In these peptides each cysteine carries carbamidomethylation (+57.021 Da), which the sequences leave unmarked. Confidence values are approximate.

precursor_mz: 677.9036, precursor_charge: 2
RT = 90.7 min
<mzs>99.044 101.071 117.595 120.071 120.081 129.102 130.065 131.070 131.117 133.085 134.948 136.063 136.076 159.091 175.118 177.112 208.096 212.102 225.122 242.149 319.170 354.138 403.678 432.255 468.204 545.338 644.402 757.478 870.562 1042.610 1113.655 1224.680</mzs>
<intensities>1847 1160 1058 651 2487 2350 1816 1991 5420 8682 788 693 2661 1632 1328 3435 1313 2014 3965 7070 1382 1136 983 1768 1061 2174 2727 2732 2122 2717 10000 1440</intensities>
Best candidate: LQAGDIIVLLGSR, high, 99%
Calculated monoisotopic mass: 1353.7980 Da
Cleavages seen: 9 of 12
Protein: Putative Glutathione-regulated potassium-efflux system (NITMOv2_4520, A0A0K2GJ47)
Taxon: Nitrospira moscoviensis
Annotation: 1113.655: y11, 242.149: b2, 225.122: b2-NH3, 757.478: y7, 644.402: y6, 1042.610: y10, 545.338: y5, 870.562: y8, 432.255: y4, 1224.680: y12-NH3, 319.170: y3, 175.118: y1, 101.071: Q immonium, 468.204: b5-NH3

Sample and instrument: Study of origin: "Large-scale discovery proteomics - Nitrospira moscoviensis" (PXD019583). Biological source: Nitrospira moscoviensis. Sample conditions: run type: fraction series; strain: M-1; genome: NZ_CP011801.1; material: cells; medium: NOB mineral salts medium with nitrite; setting: membrane bioreactor, steady state; extract: soluble protein fraction, high pH reversed-phase fractionated; fraction: high pH fraction 7. Enzymatic digestion was performed using trypsin. Spectra were acquired on Q Exactive.